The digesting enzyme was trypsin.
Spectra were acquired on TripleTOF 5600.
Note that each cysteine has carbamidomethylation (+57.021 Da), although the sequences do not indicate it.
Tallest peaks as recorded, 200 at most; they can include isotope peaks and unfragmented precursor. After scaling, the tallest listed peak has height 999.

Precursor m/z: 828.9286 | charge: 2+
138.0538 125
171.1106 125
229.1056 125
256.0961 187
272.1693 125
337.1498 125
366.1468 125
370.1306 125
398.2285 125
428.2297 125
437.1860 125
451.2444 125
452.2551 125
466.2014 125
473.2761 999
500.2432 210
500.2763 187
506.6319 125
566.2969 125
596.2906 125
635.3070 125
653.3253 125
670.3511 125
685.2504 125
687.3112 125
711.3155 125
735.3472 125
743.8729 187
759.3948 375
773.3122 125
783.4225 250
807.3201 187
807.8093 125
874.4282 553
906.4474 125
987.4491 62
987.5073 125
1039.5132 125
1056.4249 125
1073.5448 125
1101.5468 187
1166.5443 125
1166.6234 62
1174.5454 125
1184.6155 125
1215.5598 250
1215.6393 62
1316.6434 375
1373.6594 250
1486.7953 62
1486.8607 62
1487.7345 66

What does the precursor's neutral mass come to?
Result 1655.843 Da; calc: (m/z − 1.00728) × 2.

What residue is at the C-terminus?
K = lysine.

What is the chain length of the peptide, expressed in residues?
Residues: 16.

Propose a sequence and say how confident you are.
AVIGTNNIDGTQPQTK (confident, 99%)

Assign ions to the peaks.
473.28 (y4), 874.43 (y8), 759.39 (y7), 1316.64 (y12), 1373.66 (y13), 783.42 (b8), 743.87 (y14++), 1101.55 (y10), 171.11 (b2), 653.33 (b7-NH3), 670.35 (b7), 735.35 (y14-NH3++), 987.51 (y9), 1039.51 (b11-NH3)

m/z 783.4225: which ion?
The peak at m/z 783.4225 is b8: the first 8 residues (AVIGTNNI), charge 1+.